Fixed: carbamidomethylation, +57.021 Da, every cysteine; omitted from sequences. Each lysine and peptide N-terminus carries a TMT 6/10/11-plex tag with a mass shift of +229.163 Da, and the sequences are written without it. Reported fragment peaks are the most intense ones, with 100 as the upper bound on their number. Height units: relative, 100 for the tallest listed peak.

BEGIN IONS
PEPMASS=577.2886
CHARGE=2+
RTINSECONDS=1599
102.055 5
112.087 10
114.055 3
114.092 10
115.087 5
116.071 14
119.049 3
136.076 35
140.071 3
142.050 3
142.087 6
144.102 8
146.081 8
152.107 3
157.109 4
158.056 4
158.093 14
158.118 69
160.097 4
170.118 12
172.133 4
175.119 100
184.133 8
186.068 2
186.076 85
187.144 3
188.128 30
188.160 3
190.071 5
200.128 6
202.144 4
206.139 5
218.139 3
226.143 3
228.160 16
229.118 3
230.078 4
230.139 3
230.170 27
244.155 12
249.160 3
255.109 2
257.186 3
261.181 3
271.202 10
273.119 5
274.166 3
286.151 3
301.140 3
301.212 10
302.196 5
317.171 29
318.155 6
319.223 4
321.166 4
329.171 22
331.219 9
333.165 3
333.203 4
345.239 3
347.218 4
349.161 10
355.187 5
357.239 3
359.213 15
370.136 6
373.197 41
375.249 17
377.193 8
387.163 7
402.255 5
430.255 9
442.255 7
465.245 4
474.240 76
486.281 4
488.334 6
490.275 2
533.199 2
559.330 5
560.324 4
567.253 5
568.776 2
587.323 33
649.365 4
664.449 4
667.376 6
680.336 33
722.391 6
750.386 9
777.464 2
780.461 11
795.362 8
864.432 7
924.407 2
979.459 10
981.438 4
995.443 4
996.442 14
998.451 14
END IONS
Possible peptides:
#1 EDLYNDR, confident, 98%
Modifications: only the fixed ones
Formula: C46[13C]4H77N12[15N]O18
Bond coverage: 6 of 6
Species: Mus musculus
Precursor neutral mass: 1152.563 Da
Cleavage: one end was not made by the enzyme
Identified fragments: 102.055 immonium E; 112.087 immonium R-17; 136.076 immonium Y; 157.109 y1-18; 158.093 y1-17; 175.119 y1; 230.170 tag ion; 273.119 y2-17; 331.219 a1; 359.213 b1; 387.163 y3-17; 474.240 b2; 559.330 a3; 567.253 y4; 568.776 precursor-17^2; 587.323 b3; 680.336 y5; 722.391 a4; 750.386 b4; 795.362 y6; 864.432 b5; 979.459 b6

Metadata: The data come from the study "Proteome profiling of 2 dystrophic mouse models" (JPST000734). Biological source: Mus musculus. Experimental condition: strain: C57BL/6 background; material: tibialis anterior muscle; health: mixed: healthy and Duchenne muscular dystrophy models; multiplexed genotypes: wild type, mdx, mdx52 (3 mice each); fraction: IEF fraction 14. The peptides come from proteins digested with trypsin. Spectra from Q Exactive, fragmentation method HCD.